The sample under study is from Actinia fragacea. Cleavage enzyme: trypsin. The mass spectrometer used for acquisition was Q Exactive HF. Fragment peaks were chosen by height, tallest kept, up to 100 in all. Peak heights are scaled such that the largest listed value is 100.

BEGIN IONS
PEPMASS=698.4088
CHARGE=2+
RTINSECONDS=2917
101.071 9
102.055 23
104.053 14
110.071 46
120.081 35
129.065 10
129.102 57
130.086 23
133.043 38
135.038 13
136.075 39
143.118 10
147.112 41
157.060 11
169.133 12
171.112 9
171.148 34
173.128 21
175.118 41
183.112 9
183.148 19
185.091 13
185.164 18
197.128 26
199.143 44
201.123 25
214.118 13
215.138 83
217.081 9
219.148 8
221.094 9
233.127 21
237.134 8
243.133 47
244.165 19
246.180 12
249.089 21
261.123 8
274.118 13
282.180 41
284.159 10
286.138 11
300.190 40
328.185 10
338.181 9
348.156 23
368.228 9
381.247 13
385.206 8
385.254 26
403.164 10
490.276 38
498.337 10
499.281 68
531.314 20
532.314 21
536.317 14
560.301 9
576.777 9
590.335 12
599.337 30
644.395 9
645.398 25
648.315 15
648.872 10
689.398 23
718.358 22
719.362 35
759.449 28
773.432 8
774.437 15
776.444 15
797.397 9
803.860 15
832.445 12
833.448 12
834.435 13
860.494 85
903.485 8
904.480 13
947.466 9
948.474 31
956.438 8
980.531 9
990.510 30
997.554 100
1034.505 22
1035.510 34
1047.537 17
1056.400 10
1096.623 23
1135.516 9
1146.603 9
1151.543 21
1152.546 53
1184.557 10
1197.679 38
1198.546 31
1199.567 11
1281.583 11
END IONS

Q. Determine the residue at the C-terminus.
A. Residue: arginine (R).

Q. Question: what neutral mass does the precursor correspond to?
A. The m/z less the proton mass (1.00728), all multiplied by 2, is 1394.803 Da.

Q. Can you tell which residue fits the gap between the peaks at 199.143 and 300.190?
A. The peaks are 101.047 apart, matching threonine (T) with residue mass 101.048.

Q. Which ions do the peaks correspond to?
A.
  110.071 immonium H
  120.081 immonium F
  171.148 a2
  175.118 y1
  199.143 b2
  282.180 b3-H2O
  300.190 b3
  338.181 internal TVH
  368.228 y3-NH3
  381.247 b4-H2O
  385.254 y3
  490.276 y8-H2O++
  498.337 y4
  499.281 y8++
  536.317 b5
  590.335 y10-H2O++
  599.337 y10++
  648.872 y11++
  689.398 parent-H2O++
  759.449 y6
  860.494 y7
  980.531 y8-NH3
  997.554 y8
  1096.623 y9
  1197.679 y10

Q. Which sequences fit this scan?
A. VVTVHTNFLPLR (confidence 99%)

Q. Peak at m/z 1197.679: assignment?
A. m/z 1197.679 is due to y10, that is, the last 10 residues (TVHTNFLPLR), charge 1+.

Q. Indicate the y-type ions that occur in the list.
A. y1, y3, y4, y6, y7, y8, y9, y10 and y11.